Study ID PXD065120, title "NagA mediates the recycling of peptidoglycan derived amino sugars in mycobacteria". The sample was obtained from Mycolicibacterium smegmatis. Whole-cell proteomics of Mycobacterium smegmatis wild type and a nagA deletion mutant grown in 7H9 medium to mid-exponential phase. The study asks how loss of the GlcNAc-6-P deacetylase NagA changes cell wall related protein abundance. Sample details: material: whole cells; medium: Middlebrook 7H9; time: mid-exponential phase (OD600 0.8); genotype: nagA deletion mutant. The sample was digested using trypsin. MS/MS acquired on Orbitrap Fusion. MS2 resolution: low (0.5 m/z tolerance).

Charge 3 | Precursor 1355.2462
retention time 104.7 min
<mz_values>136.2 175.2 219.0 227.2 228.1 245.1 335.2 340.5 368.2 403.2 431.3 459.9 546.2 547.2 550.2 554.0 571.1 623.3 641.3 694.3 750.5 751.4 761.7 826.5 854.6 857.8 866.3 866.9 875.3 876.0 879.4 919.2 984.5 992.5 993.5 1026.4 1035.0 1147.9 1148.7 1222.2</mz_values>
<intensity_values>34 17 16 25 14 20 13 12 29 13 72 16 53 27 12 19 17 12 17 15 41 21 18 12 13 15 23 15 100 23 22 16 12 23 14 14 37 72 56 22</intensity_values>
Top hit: YGM[Oxidation]ADSYDEQGNYIFPEGFDPETNEWLEGFDKQR, fairly confident
Formula: C181H247N43O63S; Monoisotopic mass: 4062.7167 Da; Error: +0.0 ppm; Bond coverage: 13 of 33; Protein match: Small ribosomal subunit protein bS1 (rpsA, A0QYY6); Protein positions: 378-411; Organism: Mycolicibacterium smegmatis; Order not shown by the fragments: Y1-M3, A4-D5, Y7-D8, E9-F15, P16-D20, E22-W26, G29-F30, K32-Q33
Peak labels: 136.2 (immonium Y), 175.2 (y1), 368.2 (b3), 431.3 (y3), 546.2 (y4), 554.0 (b5), 623.3 (b6-H2O), 641.3 (b6), 750.5 (y6), 751.4 (y6 13C), 826.5 (y13^2+), 875.3 (y14^2+), 879.4 (y7), 919.2 (b8), 992.5 (y8), 993.5 (y8 13C), 1147.9 (y19^2+)